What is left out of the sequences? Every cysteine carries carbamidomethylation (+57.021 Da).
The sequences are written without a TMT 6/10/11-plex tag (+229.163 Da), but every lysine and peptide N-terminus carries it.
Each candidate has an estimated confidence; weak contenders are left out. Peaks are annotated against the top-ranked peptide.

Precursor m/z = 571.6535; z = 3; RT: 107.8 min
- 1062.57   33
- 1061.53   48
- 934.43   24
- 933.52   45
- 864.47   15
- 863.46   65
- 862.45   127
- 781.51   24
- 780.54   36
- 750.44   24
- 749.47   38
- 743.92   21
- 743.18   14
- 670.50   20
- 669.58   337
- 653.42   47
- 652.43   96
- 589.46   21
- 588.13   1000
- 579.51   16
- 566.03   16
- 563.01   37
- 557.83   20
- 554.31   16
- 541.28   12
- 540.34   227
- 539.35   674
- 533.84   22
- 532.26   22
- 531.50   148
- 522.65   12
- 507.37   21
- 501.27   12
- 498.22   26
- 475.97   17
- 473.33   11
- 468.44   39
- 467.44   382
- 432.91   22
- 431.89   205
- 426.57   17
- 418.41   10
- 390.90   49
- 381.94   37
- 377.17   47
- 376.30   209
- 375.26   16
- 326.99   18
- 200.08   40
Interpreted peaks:
588.13 → b9²⁺
539.35 → y2
467.44 → b7²⁺
669.58 → b10²⁺
540.34 → y2 isotope
376.30 → y1
431.89 → b6²⁺
531.50 → b8²⁺
862.45 → b6
652.43 → y3
863.46 → b6 isotope
390.90 → y4²⁺
1061.53 → b8
653.42 → y3 isotope
377.17 → y1 isotope
933.52 → b7
749.47 → b5
780.54 → y4
1062.57 → b8 isotope
750.44 → b5 isotope
934.43 → b7 isotope
Interpretation: EAMMGLAQLYK
Reliability: low
Close rivals: EAMMGLAQIYK [low]
Leucine and isoleucine cannot be told apart here.
Measured neutral mass: 1711.939 Da

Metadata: Organism: Homo sapiens. Digestion: trypsin. MS2 spectra: CID, acquired on Orbitrap Fusion Lumos. Fragment masses are of low resolution, good to about 0.5 m/z.